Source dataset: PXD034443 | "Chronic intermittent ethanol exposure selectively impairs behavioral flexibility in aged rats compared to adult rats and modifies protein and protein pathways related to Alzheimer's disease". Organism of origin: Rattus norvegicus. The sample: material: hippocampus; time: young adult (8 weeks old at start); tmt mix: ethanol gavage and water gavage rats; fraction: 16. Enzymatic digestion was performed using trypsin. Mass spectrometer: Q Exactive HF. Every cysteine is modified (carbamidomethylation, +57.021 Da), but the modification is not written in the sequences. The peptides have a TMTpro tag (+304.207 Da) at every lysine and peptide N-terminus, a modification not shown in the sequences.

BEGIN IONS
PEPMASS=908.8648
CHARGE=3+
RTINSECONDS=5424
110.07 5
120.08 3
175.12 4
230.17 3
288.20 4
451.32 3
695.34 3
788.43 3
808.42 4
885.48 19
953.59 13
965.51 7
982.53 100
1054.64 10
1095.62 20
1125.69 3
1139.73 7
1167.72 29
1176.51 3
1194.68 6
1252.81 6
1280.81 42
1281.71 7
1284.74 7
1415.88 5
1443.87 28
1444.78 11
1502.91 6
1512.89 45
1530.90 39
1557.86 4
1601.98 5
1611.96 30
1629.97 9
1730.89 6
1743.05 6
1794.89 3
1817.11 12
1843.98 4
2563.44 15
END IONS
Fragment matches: 175.12 y1, 288.20 y2, 788.43 y7, 885.48 y8, 982.53 y9, 1095.62 y10, 1194.68 y11, 1281.71 y12, 1444.78 y13, 1557.86 y14, 953.59 b3, 1054.64 b4, 1167.72 b5, 1280.81 b6, 1443.87 b7, 1530.90 b8, 1629.97 b9, 1743.05 b10, 965.51 y9-NH3, 1512.89 b8-H2O, 1611.96 b9-H2O, 1139.73 a5, 1252.81 a6, 1415.88 a7, 1502.91 a8, 1601.98 a9
Hits:
- KTDTLLYSVLPPSVANELR (prob. 0.99)
Precursor error: +0.3 ppm
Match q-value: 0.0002
Species: Rattus norvegicus
Neutral mass: 2723.573 Da